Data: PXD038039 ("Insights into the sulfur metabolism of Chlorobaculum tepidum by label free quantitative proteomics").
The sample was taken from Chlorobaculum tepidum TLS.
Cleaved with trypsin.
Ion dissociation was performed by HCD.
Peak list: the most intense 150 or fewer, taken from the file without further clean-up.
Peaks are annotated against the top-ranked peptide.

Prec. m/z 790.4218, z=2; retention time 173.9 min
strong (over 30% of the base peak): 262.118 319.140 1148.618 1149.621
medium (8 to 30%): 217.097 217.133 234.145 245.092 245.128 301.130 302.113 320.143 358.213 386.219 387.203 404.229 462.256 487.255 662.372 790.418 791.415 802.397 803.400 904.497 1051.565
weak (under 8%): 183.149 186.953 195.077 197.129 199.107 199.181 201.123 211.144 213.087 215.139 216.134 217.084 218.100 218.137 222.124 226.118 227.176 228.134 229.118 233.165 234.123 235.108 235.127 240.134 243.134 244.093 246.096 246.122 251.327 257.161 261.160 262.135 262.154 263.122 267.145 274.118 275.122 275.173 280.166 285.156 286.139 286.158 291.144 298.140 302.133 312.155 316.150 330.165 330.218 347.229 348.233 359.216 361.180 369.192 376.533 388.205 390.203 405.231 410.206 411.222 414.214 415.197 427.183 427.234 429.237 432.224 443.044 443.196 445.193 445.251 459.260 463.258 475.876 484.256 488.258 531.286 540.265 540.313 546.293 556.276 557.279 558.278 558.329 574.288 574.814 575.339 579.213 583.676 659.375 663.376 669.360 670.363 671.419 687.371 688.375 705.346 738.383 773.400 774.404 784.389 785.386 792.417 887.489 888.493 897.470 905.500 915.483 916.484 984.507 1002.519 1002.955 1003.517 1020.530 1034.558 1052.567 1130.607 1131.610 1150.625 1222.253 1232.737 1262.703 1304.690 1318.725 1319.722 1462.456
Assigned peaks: 234.145 = y2 +SK; 347.229 = y3 +L; 462.256 = y4 +D; 575.339 = y5 +I; 662.372 = y6 +S; 904.497 = y8 +LE; 1051.565 = y9 +F; 1148.618 = y10 +P; 574.814 = y10++; 1318.725 = y12 +GL; 262.118 = b2 +FN; 319.140 = b3 +G; 432.224 = b4 +L; 216.134 = y2-H2O; 773.400 = y7-H2O; 387.203 = y7-H2O++; 1130.607 = y10-H2O; 245.092 = b2-NH3; 301.130 = b3-H2O; 302.113 = b3-NH3; 414.214 = b4-H2O; 415.197 = b4-NH3; 234.123 = a2; 291.144 = a3; 404.229 = a4; 790.418 = precursor++; 183.149 = internal LP-CO; 201.123 = internal SI; 211.144 = internal LP; 215.139 = internal LE-CO; 217.133 = internal PF-CO; 229.118 = internal ID; 233.165 = internal FL-CO; 243.134 = internal LE; 245.128 = internal PF; 261.160 = internal FL; 285.156 = internal NGL; 298.140 = internal SID-H2O; 312.155 = internal LES-H2O; 316.150 = internal SID; 330.165 = internal LES; 358.213 = internal LPF; 390.203 = internal FLE; 429.237 = internal SIDL; 445.193 = internal ESID; 487.255 = internal PFLE; 574.288 = internal PFLES; 687.371 = internal PFLESI; 218.137 = internal PF-CO isotope; 235.127 = a2 isotope; 246.096 = b2-NH3 isotope; 263.122 = b2 isotope; 286.158 = internal NGL isotope; 302.133 = b3-H2O isotope; 320.143 = b3 isotope; 348.233 = y3 isotope; 359.216 = internal LPF isotope; 405.231 = a4 isotope; 463.258 = y4 isotope; 488.258 = internal PFLE isotope; 663.376 = y6 isotope; 688.375 = internal PFLESI isotope; 774.404 = y7-H2O isotope; 905.500 = y8 isotope; 1052.567 = y9 isotope; 1131.610 = y10-H2O isotope; 1149.621 = y10 isotope; 1150.625 = y10 2nd isotope; 1319.722 = y12 isotope
Candidates, best first:
#1 FNGLPFLESIDLSK | 0.99
Formula: C74H114N16O22
Theoretical neutral mass: 1578.8294 Da
Precursor mass error: -0.2 ppm
Intensity explained: 74%
Source protein: DNA-directed RNA polymerase subunit beta (rpoB, Q8KG15)
Protein's organism: Chlorobaculum tepidum
Order not fixed by the main ion series: F1-N2, L7-E8, S13-K14